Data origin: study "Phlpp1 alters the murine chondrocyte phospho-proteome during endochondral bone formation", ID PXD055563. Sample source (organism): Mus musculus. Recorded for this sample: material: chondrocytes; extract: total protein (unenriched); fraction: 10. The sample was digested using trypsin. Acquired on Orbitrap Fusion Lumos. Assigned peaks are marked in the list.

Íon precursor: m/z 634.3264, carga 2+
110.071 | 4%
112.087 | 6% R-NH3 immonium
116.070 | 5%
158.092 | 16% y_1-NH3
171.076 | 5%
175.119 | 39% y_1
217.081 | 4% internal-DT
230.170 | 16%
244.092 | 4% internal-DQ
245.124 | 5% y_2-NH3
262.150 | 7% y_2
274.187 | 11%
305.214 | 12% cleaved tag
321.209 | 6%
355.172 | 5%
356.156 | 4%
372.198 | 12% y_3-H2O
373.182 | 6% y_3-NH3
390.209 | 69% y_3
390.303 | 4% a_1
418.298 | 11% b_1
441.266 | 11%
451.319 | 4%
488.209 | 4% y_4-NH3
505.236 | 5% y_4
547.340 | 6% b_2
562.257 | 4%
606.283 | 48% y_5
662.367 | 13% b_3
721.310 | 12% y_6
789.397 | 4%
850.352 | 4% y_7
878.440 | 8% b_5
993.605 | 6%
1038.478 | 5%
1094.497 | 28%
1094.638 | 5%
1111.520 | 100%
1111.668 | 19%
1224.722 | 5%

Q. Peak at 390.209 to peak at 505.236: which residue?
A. The peaks are 115.027 apart, matching aspartate (D) with residue mass 115.027.

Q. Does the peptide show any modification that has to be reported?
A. Yes - a TMTpro tag on the N-terminus.

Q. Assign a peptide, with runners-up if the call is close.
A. [TMTpro]-LEDTDQSR
Confidence: firm